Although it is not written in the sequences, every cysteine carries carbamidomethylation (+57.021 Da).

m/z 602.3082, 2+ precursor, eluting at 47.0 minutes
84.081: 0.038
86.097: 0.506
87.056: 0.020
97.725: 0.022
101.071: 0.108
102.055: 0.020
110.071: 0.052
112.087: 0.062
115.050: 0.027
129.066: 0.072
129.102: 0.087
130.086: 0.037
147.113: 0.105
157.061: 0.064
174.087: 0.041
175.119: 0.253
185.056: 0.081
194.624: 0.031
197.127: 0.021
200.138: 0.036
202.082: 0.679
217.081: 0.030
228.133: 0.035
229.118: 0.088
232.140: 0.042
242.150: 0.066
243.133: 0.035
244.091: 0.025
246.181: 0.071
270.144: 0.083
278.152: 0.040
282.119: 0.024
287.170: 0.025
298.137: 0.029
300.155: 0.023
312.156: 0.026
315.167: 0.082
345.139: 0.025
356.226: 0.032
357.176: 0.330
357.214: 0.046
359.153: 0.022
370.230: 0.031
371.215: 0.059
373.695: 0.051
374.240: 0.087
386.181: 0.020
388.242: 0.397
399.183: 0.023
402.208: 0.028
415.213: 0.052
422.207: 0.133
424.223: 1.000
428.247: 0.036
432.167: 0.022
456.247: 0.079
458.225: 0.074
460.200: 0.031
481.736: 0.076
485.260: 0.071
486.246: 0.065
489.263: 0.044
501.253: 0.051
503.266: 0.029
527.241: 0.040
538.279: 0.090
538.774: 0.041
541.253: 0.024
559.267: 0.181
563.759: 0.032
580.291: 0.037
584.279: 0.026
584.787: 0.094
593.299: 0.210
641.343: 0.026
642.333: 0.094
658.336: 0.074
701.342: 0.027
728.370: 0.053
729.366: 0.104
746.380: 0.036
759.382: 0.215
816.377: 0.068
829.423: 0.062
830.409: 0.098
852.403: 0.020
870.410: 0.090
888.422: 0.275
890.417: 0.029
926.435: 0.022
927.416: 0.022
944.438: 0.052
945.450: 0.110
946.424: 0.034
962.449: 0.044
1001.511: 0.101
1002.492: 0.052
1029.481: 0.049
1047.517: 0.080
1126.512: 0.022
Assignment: GALDTSGVDGRR
Certainty: secure
Mods: none | Precursor mass error: +1.2 ppm | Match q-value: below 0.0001 | Measured neutral mass: 1202.602 Da | Residues the ladder does not order: G1-A2, S6-V8, G10-R11
Identified fragments: 86.097 is L/I immonium, 101.071 is a2, 112.087 is R-NH3 immonium, 129.066 is b2, 175.119 is y1, 217.081 is internal DT, 229.118 is internal LD, 242.150 is b3, 300.155 is internal ALD, 357.176 is b4, 359.153 is internal SGVD, 370.230 is y3-H2O, 371.215 is y3-NH3, 373.695 is y7^2, 388.242 is y3, 415.213 is y8-H2O^2, 424.223 is y8^2, 458.225 is b5, 481.736 is y9^2, 485.260 is y4-H2O, 486.246 is y4-NH3, 503.266 is y4, 527.241 is b6-H2O, 538.279 is y10^2, 593.299 is precursor-H2O^2, 641.343 is y6-H2O, 642.333 is y6-NH3, 701.342 is b8, 728.370 is y7-H2O, 729.366 is y7-NH3, 746.380 is y7, 816.377 is b9, 829.423 is y8-H2O, 830.409 is y8-NH3, 944.438 is y9-H2O, 945.450 is y9-NH3, 962.449 is y9, 1029.481 is b11
Apparently also in the isolation window: SNIETVHGSMK (2+), giving 147.113 is y1, 202.082 is b2, 278.152 is y2, 315.167 is b3, 422.207 is y4, 559.267 is y5, 658.336 is y6, 759.382 is y7, 888.422 is y8, 1001.511 is y9

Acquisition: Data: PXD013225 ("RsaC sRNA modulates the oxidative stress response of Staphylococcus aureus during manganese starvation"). The biological material was derived from Staphylococcus aureus. Recorded for this sample: material: cytoplasmic proteins; method: label-free nanoLC-MS/MS. Proteins were digested with trypsin.